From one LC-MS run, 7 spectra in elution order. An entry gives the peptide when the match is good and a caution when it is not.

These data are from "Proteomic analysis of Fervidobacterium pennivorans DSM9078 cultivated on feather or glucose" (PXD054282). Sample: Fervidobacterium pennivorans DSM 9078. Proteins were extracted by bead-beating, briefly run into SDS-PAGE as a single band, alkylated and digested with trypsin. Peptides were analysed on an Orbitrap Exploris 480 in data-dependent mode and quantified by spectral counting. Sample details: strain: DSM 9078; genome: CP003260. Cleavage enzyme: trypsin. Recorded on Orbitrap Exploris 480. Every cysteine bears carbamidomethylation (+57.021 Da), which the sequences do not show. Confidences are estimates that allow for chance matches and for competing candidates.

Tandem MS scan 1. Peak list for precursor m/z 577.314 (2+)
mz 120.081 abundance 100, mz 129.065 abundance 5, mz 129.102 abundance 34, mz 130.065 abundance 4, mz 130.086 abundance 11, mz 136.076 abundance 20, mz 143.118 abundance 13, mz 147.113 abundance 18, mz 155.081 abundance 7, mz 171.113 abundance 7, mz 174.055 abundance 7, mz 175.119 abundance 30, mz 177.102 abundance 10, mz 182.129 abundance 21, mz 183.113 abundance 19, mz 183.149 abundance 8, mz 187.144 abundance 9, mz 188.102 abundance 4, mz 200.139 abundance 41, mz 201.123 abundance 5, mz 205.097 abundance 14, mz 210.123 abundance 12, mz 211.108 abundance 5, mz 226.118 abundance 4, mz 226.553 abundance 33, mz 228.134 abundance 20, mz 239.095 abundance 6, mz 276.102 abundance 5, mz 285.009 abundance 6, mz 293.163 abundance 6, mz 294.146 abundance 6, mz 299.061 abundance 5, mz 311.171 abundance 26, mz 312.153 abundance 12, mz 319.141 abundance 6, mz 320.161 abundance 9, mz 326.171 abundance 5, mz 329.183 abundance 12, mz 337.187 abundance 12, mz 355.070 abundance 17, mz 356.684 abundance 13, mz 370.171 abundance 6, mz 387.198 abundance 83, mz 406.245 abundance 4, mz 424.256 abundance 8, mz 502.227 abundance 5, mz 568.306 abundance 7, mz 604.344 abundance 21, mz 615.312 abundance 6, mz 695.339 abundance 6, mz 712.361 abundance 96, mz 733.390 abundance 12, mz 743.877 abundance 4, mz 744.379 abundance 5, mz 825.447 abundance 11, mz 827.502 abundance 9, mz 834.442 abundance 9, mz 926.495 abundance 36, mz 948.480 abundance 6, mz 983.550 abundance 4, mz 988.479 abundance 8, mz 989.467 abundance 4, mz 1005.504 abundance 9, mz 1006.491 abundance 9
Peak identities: 175.119 (y1+), 387.198 (y3+), 502.227 (y4+), 615.312 (y5+), 712.361 (y6+), 356.684 (y6++), 825.447 (y7+), 926.495 (y8+), 228.134 (b2+), 329.183 (b3+), 370.171 (y3-NH3+), 695.339 (y6-NH3+), 210.123 (b2-H2O+), 211.108 (b2-NH3+), 311.171 (b3-H2O+), 312.153 (b3-NH3+), 424.256 (b4-H2O+), 200.139 (a2+), 568.306 (precursor-H2O++), 183.113 (internal VT-H2O), 201.123 (internal VT), 326.171 (internal PID)
Peptide matches:
  QVTIPIDPDR [0.99]
Mods: none
Monoisotopic mass: 1152.6139 Da
Backbone bonds with an ion: 7 of 9

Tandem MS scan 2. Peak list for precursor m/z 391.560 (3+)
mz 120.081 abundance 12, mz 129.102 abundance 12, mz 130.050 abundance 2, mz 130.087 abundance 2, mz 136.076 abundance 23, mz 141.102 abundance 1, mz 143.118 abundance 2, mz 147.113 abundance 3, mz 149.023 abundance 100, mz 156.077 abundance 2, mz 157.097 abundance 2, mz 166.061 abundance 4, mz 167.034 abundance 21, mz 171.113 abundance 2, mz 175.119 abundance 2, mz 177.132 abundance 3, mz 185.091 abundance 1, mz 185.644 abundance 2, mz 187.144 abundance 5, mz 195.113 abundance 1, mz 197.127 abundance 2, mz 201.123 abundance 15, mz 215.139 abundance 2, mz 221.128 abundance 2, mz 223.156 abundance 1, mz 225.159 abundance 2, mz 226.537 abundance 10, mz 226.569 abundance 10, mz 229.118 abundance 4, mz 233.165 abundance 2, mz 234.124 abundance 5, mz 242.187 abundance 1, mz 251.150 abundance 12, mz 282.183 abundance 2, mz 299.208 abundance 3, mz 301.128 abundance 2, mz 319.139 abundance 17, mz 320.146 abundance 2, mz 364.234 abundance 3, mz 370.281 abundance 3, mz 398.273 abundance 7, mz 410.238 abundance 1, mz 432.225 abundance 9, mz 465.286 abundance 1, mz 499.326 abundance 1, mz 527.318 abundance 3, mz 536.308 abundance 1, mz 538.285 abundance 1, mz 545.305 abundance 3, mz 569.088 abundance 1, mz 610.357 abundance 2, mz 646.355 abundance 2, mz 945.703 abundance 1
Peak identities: 319.139 (y2+), 432.225 (y3+), 545.305 (y4+), 646.355 (y5+), 242.187 (b2+), 299.208 (b3+), 398.273 (b4+), 527.318 (b5+), 301.128 (y2-H2O+), 225.159 (b2-NH3+), 282.183 (b3-NH3+), 141.102 (b3-H2O++), 610.357 (b6-H2O+), 370.281 (a4+), 499.326 (a5+), 364.234 (internal IIH), 136.076 (imm. Y)
Peptide matches:
  KLGVETIIHY [0.99]
Mods: none
Monoisotopic mass: 1171.6601 Da
Backbone bonds with an ion: 7 of 9

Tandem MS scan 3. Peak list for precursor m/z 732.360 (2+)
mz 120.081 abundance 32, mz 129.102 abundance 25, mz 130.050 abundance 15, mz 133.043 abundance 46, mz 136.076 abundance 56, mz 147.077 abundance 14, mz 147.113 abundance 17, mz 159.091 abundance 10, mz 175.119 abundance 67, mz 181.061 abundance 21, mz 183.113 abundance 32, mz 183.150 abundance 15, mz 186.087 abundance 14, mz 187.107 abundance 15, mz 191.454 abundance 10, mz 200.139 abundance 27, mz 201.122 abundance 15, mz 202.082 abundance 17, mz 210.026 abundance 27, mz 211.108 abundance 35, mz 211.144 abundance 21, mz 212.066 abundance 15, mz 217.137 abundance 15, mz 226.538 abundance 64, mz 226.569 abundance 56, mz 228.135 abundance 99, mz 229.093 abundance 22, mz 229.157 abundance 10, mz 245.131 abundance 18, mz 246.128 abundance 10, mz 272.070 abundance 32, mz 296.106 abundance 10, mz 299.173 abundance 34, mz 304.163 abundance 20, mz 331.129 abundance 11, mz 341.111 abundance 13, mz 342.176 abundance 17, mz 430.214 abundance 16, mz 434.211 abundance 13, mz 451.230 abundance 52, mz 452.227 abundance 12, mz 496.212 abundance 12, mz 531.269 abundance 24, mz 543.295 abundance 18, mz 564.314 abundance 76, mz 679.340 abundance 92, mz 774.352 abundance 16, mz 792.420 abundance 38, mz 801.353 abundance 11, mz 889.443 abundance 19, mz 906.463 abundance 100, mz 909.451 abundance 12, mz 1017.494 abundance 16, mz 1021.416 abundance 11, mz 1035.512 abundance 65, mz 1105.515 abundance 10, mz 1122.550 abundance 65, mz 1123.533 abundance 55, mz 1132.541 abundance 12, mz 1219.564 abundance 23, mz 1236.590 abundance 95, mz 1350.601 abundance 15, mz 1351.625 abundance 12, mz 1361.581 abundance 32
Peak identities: 175.119 (y1+), 304.163 (y2+), 451.230 (y3+), 564.314 (y4+), 679.340 (y5+), 792.420 (y6+), 906.463 (y7+), 1035.512 (y8+), 1122.550 (y9+), 1236.590 (y10+), 228.135 (b2+), 342.176 (b3+), 434.211 (y3-NH3+), 889.443 (y7-NH3+), 1017.494 (y8-H2O+), 1105.515 (y9-NH3+), 1219.564 (y10-NH3+), 211.108 (b2-NH3+), 200.139 (a2+), 202.082 (internal NS), 229.093 (internal NN), 120.081 (imm. F)
Peptide matches:
  LNNSENLDLFER [0.99]
Mods: none
Monoisotopic mass: 1462.7052 Da
Backbone bonds with an ion: 10 of 11

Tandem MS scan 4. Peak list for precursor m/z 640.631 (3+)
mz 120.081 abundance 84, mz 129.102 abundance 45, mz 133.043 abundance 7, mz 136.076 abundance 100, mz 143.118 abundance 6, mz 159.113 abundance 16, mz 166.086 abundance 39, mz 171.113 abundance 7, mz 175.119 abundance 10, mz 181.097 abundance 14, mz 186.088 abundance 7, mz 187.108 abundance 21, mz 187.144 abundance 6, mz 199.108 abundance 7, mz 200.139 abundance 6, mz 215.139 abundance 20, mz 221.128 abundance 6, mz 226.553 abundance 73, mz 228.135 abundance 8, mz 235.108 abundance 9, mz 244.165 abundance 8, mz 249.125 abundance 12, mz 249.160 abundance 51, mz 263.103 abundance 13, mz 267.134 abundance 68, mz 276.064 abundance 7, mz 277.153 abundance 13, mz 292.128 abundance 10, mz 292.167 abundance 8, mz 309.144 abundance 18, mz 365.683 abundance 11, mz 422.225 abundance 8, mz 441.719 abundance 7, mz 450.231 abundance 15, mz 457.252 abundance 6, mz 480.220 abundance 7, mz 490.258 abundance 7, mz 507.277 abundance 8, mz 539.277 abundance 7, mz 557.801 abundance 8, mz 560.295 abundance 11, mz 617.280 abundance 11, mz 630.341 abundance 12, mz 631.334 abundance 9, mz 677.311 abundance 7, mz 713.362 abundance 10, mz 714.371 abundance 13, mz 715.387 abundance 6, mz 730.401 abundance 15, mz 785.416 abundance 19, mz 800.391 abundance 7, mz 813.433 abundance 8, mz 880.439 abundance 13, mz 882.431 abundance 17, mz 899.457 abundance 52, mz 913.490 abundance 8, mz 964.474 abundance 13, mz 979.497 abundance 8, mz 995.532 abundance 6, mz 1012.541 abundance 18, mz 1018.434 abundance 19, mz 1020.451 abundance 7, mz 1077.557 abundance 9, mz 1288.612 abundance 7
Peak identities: 175.119 (y1+), 560.295 (y4+), 730.401 (y6+), 964.474 (y8+), 1077.557 (y9+), 539.277 (y9++), 277.153 (b2+), 713.362 (y6-NH3+), 813.433 (y7-CH4SO+), 507.277 (y9-CH4SO++), 1288.612 (y11-CH4SO+), 249.160 (a2+), 120.081 (imm. F), 133.043 (imm. C(cam)), 136.076 (imm. Y)
Peptide matches:
  YIYQCDLSM[Oxidation]GLTHFR [0.70]

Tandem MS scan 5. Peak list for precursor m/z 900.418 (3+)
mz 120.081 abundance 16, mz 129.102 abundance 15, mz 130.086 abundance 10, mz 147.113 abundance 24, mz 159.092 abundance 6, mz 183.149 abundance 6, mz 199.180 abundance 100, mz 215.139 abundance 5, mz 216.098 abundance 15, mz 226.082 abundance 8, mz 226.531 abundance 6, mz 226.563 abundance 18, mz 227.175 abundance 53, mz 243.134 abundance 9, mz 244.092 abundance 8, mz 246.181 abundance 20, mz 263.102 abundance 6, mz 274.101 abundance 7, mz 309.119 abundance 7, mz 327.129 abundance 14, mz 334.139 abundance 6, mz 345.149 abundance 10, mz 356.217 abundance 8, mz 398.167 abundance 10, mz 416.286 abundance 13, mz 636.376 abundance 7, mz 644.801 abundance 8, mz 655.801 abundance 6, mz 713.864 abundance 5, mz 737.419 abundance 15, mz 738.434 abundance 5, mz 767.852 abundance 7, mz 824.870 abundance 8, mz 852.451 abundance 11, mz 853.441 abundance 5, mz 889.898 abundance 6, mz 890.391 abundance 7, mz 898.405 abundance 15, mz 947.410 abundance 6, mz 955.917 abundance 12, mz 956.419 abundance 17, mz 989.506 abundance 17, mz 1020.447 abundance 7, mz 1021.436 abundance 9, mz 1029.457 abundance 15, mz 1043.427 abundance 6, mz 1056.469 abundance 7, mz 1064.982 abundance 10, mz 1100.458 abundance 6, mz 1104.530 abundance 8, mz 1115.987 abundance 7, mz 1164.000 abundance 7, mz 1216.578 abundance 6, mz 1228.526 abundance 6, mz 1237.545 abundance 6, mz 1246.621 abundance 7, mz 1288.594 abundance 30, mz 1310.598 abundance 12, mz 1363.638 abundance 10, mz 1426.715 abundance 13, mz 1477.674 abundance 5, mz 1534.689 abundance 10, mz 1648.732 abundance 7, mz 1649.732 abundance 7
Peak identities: 147.113 (y1+), 246.181 (y2+), 416.286 (y4+), 636.376 (y6+), 737.419 (y7+), 852.451 (y8+), 989.506 (y9+), 1104.530 (y10+), 1363.638 (y12+), 1477.674 (y13+), 1534.689 (y14+), 767.852 (y14++), 1648.732 (y15+), 824.870 (y15++), 898.405 (y16++), 955.917 (y17++), 1029.457 (y18++), 227.175 (b2+), 356.217 (b3+), 129.102 (y1-H2O+), 130.086 (y1-NH3+), 1288.594 (y11-H2O+), 644.801 (y11-H2O++), 889.898 (y16-NH3++), 947.410 (y17-NH3++), 1020.447 (y18-H2O++), 1164.000 (y21-NH3++), 1228.526 (y22-NH3++), 199.180 (a2+), 215.139 (internal LE-CO), 216.098 (internal NT), 226.082 (internal EN-H2O), 243.134 (internal LE), 244.092 (internal EN), 263.102 (internal FD), 274.101 (internal DTG), 334.139 (internal AFD), 120.081 (imm. F), 159.092 (imm. W), 956.419 (y17++ M+1), 1649.732 (y15+ M+1)
Peptide matches:
  LLENTAFDFNGNGW[Oxidation]DHDTGYGLVK [0.75]

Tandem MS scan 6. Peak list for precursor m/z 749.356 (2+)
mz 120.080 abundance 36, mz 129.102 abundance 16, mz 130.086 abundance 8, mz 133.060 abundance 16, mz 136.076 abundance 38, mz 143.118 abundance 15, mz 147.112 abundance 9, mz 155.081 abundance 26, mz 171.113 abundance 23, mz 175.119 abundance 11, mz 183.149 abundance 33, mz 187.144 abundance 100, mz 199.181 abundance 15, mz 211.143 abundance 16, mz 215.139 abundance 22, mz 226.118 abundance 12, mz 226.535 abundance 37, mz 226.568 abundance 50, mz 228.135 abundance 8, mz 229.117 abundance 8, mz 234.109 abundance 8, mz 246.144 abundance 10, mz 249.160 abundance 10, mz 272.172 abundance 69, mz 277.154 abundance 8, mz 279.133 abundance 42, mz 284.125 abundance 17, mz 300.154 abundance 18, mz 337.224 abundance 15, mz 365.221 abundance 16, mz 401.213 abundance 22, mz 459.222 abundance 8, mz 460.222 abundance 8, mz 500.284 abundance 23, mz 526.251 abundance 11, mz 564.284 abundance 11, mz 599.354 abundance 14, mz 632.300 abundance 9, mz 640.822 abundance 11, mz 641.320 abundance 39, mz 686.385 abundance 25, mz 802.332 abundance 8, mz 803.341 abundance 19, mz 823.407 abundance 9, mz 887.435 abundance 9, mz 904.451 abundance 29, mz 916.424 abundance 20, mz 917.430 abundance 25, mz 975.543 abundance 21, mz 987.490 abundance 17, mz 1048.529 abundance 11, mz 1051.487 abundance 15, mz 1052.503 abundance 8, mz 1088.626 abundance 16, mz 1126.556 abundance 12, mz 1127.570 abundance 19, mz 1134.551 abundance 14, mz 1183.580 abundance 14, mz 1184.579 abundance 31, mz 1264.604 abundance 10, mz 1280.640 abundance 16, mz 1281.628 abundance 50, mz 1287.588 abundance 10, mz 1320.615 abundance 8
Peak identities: 175.119 (y1+), 272.172 (y2+), 401.213 (y3+), 500.284 (y4+), 599.354 (y5+), 686.385 (y6+), 904.451 (y7+), 1051.487 (y8+), 526.251 (y8++), 171.113 (b2+), 300.154 (b3+), 887.435 (y7-NH3+), 987.490 (y8-CH4SO+), 1134.551 (y9-CH4SO+), 1320.615 (y11-CH4SO+), 143.118 (a2+), 120.080 (imm. F)
Peptide matches:
  IGEFM[Oxidation]W[Dioxidation]SVVEPR [0.90]
Mods: oxidation on M5 and dioxidation on W6
Monoisotopic mass: 1496.6970 Da
Backbone bonds with an ion: 10 of 11

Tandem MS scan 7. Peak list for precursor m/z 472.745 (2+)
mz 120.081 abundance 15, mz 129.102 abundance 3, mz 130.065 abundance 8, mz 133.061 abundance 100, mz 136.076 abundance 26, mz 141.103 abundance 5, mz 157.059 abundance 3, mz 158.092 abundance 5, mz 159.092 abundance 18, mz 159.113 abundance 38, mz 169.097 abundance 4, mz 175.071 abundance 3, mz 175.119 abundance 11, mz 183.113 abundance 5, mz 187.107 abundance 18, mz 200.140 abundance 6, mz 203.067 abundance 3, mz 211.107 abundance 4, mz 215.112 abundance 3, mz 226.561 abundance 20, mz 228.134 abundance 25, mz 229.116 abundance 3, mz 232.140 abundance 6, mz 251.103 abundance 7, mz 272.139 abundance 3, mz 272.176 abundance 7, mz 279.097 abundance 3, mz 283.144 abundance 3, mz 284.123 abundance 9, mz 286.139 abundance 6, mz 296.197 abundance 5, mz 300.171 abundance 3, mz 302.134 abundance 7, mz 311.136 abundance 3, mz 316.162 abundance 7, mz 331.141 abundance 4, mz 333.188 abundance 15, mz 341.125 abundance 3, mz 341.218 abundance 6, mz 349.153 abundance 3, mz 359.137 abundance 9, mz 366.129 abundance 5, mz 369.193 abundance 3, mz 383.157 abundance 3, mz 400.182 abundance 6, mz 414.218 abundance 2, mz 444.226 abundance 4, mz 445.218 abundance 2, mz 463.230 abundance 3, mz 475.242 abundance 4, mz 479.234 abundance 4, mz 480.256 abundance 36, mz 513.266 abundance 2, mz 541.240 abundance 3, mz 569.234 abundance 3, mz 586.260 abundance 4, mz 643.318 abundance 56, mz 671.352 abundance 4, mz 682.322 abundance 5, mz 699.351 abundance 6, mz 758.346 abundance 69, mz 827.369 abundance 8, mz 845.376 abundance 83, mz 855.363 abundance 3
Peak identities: 133.061 (y1+), 228.134 (b2+), 341.218 (b3+), 513.266 (b5+), 699.351 (b6+), 229.116 (y2-NH3+), 586.260 (y5-H2O+), 211.107 (b2-NH3+), 682.322 (b6-NH3+), 200.140 (a2+), 671.352 (a6+), 286.139 (internal IGD), 359.137 (internal GDW), 400.182 (internal NIGD), 159.092 (imm. W)
Peptide matches:
  INIGDWIN [0.95]
Mods: none
Monoisotopic mass: 943.4763 Da
Backbone bonds with an ion: 5 of 7